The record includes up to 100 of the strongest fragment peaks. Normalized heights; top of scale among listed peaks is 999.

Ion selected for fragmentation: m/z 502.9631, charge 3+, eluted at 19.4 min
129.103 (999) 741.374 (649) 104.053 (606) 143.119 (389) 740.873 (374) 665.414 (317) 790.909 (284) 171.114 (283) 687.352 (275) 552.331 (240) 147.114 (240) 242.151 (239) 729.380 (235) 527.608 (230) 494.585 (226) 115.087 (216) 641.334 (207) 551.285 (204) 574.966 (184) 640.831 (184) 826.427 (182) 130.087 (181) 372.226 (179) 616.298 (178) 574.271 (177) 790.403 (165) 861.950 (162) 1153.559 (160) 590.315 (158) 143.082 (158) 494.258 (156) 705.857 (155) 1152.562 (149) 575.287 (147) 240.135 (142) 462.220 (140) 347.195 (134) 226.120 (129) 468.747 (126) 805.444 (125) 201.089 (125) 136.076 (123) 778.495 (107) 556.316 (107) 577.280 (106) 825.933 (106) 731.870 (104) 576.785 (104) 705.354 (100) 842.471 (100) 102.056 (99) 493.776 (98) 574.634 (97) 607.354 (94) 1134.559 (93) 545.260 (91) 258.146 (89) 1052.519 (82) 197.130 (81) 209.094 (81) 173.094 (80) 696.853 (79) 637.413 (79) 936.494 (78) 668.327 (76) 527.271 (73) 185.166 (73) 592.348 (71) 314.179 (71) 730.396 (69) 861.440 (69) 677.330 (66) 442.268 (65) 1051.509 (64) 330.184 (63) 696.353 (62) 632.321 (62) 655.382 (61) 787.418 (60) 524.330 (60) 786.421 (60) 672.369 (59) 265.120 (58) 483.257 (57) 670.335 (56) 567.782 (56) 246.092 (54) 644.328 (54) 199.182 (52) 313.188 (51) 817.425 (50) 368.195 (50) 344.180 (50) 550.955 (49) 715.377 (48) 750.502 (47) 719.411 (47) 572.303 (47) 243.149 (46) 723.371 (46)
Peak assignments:
147.114 → y1 +K
372.226 → y3 +PQ
616.298 → y5 +DE
729.380 → y6 +L
842.471 → y7 +I
552.331 → b5
665.414 → b6 +I
778.495 → b7 +I
129.103 → y1-H2O
130.087 → y1-NH3
258.146 → y2-NH3
483.257 → y4-H2O
672.369 → b12-NH3^2
524.330 → a5
750.502 → a7
102.056 → imm(E)
Best hit: ANRPIIILDEPQK 0.90
Elemental formula: C67H115N19O20 | Calculated monoisotopic mass: 1505.8566 Da | Mass error: +7.2 ppm | Intensity explained: 23% | Cleavages seen: 6 of 12 | Source protein: Type III restriction enzyme, res subunit (DEACI_1511, A0A8S0W2P7) | Stretches of unproven order: A1-I5, D9-E10, P11-Q12

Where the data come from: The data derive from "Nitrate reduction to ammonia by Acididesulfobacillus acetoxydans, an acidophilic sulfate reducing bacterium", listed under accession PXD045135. The sample material stems from Acididesulfobacillus acetoxydans. Recorded for this sample: strain: DSM 29876; material: cells; medium: anoxic basal medium with glycerol and yeast extract; time: mid-exponential phase; treatment: nitrate as electron acceptor (20 mM nitrate). Digestion: trypsin. Fragmentation by HCD; spectra measured on Orbitrap Exploris 480.